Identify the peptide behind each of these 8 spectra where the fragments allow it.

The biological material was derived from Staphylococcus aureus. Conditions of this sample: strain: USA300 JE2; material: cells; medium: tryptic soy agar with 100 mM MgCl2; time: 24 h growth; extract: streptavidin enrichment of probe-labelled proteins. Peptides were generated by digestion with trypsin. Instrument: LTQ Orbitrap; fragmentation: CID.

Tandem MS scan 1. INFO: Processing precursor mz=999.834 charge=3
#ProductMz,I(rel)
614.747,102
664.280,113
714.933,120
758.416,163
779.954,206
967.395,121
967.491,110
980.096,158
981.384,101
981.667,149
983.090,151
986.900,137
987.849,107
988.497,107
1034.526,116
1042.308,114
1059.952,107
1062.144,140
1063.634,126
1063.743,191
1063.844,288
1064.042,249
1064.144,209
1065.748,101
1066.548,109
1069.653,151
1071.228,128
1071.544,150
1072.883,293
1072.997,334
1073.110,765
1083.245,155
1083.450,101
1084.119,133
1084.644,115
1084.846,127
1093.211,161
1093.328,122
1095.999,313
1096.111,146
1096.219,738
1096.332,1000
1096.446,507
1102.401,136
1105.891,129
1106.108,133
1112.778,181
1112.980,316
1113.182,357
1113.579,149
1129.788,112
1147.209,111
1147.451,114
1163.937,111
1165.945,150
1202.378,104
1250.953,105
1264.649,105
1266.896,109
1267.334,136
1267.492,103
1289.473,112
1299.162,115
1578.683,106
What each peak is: none made
Candidates: no confident match

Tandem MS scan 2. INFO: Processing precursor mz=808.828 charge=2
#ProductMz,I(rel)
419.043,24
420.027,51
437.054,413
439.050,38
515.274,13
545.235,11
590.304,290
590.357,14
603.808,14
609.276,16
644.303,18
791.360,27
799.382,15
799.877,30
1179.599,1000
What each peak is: none made
Candidates: none found

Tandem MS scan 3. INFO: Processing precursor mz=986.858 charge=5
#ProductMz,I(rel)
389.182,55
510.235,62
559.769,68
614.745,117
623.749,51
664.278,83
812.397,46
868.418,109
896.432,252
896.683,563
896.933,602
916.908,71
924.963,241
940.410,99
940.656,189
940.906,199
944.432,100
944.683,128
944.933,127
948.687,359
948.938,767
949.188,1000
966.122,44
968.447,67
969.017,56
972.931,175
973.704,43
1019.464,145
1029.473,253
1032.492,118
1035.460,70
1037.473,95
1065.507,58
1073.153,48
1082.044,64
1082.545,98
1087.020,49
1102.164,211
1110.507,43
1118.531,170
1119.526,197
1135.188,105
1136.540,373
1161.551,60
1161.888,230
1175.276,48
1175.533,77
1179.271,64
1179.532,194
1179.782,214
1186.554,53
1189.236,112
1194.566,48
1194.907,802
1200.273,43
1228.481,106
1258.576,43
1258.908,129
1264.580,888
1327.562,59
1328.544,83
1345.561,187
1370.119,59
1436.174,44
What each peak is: none made
Candidates: unidentified

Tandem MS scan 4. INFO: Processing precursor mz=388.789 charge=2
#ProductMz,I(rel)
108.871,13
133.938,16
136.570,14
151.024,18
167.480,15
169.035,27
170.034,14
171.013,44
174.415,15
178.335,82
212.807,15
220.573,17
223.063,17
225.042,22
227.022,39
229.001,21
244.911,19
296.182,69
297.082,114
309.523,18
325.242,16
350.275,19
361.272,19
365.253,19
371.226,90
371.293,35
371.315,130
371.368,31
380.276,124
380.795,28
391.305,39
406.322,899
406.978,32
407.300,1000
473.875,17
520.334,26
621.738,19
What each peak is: none made
Candidates: unidentified

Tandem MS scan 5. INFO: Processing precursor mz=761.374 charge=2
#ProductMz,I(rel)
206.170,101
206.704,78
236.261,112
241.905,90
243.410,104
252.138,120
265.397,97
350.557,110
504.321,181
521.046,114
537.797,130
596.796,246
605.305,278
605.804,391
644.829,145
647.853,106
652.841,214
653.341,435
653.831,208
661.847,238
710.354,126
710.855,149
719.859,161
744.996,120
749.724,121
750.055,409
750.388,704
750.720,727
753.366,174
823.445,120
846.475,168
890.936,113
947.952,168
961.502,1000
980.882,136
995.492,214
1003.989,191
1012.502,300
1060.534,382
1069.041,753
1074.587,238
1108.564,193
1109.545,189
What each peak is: none made
Candidates: no reliable match

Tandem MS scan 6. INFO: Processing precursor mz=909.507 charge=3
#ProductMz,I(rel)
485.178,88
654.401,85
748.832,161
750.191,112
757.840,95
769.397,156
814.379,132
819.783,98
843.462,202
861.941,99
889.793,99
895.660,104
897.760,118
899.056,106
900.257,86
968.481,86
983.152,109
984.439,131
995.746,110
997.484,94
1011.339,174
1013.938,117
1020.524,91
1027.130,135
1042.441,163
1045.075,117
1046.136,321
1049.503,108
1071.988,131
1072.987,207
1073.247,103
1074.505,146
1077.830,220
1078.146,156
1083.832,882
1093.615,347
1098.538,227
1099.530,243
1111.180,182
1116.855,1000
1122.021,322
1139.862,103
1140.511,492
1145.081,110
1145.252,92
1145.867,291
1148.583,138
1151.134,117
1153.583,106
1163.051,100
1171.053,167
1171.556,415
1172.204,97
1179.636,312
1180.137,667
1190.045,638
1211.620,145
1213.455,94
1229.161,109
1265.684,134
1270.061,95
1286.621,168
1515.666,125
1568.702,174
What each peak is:
1045.075  y18++
1093.615  y19++
1151.134  y20++
1179.636  y21++
1229.161  y22++
819.783  y22+++
843.462  y23+++
1180.137  y21++ M+1
Candidates:
1. VVAVGDPIQIEPVVTLESHLIDNIR [possible, 60%]

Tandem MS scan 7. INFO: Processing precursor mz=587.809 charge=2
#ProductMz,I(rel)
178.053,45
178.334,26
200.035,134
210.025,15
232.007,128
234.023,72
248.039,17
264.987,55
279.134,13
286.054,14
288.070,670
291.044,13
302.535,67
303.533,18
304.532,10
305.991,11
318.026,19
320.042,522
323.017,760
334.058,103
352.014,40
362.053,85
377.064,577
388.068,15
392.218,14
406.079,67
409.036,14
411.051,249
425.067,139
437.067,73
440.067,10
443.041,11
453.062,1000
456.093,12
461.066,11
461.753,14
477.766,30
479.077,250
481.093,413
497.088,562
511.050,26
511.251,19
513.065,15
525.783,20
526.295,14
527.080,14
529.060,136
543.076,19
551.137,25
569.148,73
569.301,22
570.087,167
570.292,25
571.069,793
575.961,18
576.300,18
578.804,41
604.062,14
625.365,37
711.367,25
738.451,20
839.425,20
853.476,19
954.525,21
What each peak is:
526.295  y4
625.365  y5
738.451  y6
853.476  y7
954.525  y8
477.766  y8++
578.804  precursor-H2O++
Candidates:
1. GYTDIVEHLK [probable, 90%]

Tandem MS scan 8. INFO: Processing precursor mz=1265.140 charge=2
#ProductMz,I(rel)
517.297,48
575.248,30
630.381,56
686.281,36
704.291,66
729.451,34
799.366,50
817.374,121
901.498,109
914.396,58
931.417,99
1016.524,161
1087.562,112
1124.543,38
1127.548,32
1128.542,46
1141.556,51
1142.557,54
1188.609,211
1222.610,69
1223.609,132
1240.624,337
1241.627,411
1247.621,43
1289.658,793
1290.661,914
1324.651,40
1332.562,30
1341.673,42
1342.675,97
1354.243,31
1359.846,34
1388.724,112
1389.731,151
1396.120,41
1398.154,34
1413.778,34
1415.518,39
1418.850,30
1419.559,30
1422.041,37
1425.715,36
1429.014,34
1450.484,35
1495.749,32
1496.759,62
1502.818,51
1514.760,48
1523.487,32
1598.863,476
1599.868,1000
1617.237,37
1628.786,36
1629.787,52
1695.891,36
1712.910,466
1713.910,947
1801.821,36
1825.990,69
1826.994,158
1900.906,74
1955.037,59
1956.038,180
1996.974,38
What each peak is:
517.297  y5
630.381  y6
729.451  y7
901.498  y9
1016.524  y10
1087.562  y11
1188.609  y12
1289.658  y13
1388.724  y14
1598.863  y16
1712.910  y17
1825.990  y18
1955.037  y19
575.248  b5
704.291  b6
817.374  b7
931.417  b8
1141.556  b10
1240.624  b11
1341.673  b12
1628.786  b15
1695.891  y17-NH3
686.281  b6-H2O
799.366  b7-H2O
914.396  b8-NH3
1222.610  b11-H2O
1324.651  b12-NH3
1495.749  b14-H2O
1142.557  b10 M+1
1241.627  b11 M+1
1290.661  y13 M+1
1389.731  y14 M+1
1629.787  b15 M+1
1713.910  y17 M+1
Candidates:
1. DC(cam)SIVEINPLVTTADGDVLALDAK [confident, 99%]